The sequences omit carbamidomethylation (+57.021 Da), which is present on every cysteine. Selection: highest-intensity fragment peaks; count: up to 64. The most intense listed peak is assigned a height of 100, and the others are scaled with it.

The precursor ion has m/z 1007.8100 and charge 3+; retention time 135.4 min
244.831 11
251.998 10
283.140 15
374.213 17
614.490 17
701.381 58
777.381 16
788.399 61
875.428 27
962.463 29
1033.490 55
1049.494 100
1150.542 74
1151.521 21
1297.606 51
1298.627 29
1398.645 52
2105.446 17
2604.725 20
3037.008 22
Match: TPGSGKDYAGVFSDAGLTFTSSSGQQTAQR (90%)
Modified residues: none | Error: -1.0 ppm | Share of listed intensity explained: 66% | Protein: Complement C3 (C3, P01024) | Protein positions: 628-657 | Measured neutral mass: 3020.408 Da | Residues the ladder does not order: T1-V11, F12-L17, G24-T27, A28-R30
Interpreted peaks: y3 374.21, y7 788.40, y8 875.43, y9 962.46, b11 1033.49, y10 1049.49, y11 1150.54, y12 1297.61, y13 1398.65

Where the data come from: Derived from Homo sapiens. Sample details: material: colon mucosa biopsy (sigmoid); clinical group: ulcerative colitis (non-inflamed tissue); method: nanoLC C18, Q Exactive Plus, positive DDA, label-free. Which fragmentation method? HCD.